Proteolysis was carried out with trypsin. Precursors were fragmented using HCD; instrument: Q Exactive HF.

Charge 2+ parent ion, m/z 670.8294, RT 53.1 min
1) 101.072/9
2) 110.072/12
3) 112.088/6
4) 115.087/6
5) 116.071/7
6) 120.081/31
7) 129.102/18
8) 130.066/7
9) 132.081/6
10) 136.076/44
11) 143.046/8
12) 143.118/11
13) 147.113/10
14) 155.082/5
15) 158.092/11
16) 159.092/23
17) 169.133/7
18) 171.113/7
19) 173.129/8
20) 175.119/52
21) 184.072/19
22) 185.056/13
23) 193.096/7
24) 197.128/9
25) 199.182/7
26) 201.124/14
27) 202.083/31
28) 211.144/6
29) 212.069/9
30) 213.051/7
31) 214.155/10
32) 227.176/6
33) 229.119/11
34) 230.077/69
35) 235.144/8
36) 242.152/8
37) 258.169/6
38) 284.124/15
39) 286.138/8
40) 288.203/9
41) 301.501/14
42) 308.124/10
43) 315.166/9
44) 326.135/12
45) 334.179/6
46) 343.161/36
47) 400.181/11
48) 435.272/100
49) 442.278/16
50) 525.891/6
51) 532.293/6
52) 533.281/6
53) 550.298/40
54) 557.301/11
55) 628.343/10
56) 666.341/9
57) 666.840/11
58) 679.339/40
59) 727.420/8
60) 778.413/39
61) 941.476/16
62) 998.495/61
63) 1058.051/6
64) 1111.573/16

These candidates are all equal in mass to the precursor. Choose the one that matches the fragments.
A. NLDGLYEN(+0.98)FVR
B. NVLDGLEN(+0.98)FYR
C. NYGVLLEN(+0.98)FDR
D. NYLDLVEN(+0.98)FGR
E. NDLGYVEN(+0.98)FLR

Answer: E
Matched b and y fragment ions: 5 for A, 1 for B, 1 for C, 1 for D and 12 for E.

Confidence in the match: very strong, 99%
What each peak is: 112.088: R-NH3 immonium | 120.081: F immonium | 136.076: Y immonium | 143.118: int LG-CO | 158.092: y1-NH3 | 171.113: int LG | 175.119: y1 | 201.124: int DL-CO | 202.083: a2 | 212.069: b2-H2O | 213.051: b2-NH3 | 229.119: int DL | 230.077: b2 | 286.138: int DLG | 288.203: y2 | 315.166: a3 | 326.135: b3-NH3 | 343.161: b3 | 400.181: b4 | 435.272: y3 | 550.298: y4 | 679.339: y5 | 778.413: y6 | 941.476: y7 | 998.495: y8 | 1111.573: y9